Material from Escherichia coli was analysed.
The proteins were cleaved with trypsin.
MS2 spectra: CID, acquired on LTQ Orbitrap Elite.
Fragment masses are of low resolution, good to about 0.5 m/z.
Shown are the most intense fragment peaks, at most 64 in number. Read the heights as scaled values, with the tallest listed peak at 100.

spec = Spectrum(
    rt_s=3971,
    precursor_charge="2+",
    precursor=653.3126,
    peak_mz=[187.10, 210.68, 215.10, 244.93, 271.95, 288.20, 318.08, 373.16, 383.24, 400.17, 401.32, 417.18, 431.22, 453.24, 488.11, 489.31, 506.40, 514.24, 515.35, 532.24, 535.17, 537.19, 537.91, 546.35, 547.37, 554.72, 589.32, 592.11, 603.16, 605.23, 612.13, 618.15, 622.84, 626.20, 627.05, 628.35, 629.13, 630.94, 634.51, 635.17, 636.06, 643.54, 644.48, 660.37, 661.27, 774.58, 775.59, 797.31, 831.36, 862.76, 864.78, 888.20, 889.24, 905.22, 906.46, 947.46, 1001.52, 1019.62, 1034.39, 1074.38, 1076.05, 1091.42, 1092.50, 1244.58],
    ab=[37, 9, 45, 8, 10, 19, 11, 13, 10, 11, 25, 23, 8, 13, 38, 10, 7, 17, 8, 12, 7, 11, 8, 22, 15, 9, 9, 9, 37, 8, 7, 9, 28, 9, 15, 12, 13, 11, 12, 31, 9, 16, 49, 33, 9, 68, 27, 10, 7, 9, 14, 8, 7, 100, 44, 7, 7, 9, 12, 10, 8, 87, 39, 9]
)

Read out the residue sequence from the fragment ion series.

The precursor, m/z 653.3126 with charge state 2+, has neutral mass 1304.611 Da.

y ladder from the C-terminus, baseline water + proton = 19.018:
y2 288.20: +269.18 = maybe L/I + R; order not shown
y3 417.18: +128.98 = E
y4 488.11: +70.93 = A
y5 603.16: +115.05 = D
y6 660.37: +57.21 = G
y7 774.58: +114.21 = N
y8 905.22: +130.64 = M
y9 1034.39: +129.17 = E
y10 1091.42: +57.03 = G
How far from the last y ion to MH+? 214.20 = maybe D + V, or L/I + T; order not shown

The b series goes from the N-terminus, and its starting value is a proton (1.007):
b2 215.10: +214.09 = maybe D + V, or L/I + T; order not shown
b3 271.95: +56.85 = G
b4 401.32: +129.37 = E
b5 532.24: +130.92 = M

So far the sequence reads [214.09 Da]GEMNGDAE[269.18 Da], with masses in place of the unread parts.

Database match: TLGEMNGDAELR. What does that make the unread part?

- TL: calculated 214.132, observed 214.09
- LR: calculated 269.185, observed 269.18
Calculated mass 1304.603 Da; observed 1304.611 Da.

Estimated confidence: 0.99
Annotated peaks: 187.10 (a2) | 215.10 (b2) | 271.95 (b3) | 288.20 (y2) | 373.16 (a4) | 383.24 (b4-H2O) | 400.17 (y3-NH3) | 401.32 (b4) | 417.18 (y3) | 453.24 (y8²⁺) | 488.11 (y4) | 489.31 (y4 13C) | 514.24 (b5-H2O) | 515.35 (b5-H2O 13C) | 532.24 (b5) | 546.35 (y10²⁺) | 603.16 (y5) | 628.35 (b6-H2O) | 629.13 (b6-NH3) | 644.48 (p-H2O²⁺) | 660.37 (y6) | 661.27 (y6 13C) | 774.58 (y7) | 775.59 (y7 13C) | 905.22 (y8) | 1001.52 (b10-NH3) | 1034.39 (y9) | 1074.38 (y10-NH3) | 1091.42 (y10) | 1092.50 (y10 13C)